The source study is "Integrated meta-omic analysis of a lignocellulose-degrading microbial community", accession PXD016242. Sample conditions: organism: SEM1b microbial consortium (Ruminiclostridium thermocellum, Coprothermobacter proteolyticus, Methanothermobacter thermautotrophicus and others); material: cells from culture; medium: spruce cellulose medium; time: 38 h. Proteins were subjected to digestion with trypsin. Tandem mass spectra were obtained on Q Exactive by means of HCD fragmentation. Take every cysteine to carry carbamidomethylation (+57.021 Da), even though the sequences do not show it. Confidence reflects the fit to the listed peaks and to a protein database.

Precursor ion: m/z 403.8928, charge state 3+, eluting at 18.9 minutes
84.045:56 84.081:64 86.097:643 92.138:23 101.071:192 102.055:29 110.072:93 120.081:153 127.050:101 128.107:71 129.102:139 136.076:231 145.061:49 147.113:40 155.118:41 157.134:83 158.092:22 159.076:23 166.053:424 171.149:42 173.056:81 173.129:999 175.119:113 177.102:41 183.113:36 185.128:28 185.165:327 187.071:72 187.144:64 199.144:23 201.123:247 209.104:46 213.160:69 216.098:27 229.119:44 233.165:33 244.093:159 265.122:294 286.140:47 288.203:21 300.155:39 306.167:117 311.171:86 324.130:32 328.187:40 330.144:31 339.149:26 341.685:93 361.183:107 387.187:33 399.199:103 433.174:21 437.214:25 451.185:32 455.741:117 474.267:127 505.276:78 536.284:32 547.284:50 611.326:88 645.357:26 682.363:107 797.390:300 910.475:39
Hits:
  TVVIDAHLGER [almost certain, 99%]
Intensity explained: 61% | Bonds covered: 8 of 10 | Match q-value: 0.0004 | Source protein: Iron-sulfur cluster-binding protein (Cthe_1269, A3DEX2) | Protein positions: 84-94 | Species: Acetivibrio thermocellus | Neutral mass: 1208.657 Da
Fragment annotation: [(84.045, "E-18 immonium"), (86.097, "L/I immonium"), (102.055, "E immonium"), (110.072, "H immonium"), (158.092, "y1-17"), (159.076, "int. DA-28"), (171.149, "int. VV-28"), (173.129, "a2"), (175.119, "y1"), (183.113, "b2-18"), (185.165, "int. VI-28"), (187.071, "int. DA"), (199.144, "int. VV"), (201.123, "b2"), (209.104, "int. AH"), (213.160, "int. VI"), (229.119, "int. ID"), (300.155, "int. IDA"), (306.167, "y5(2+)"), (324.130, "int. DAH"), (328.187, "int. VID"), (341.685, "y6(2+)"), (361.183, "y3"), (399.199, "y7(2+)"), (437.214, "int. IDAH"), (455.741, "y8(2+)"), (474.267, "y4"), (505.276, "y9(2+)"), (611.326, "y5"), (682.363, "y6"), (797.390, "y7"), (910.475, "y8")]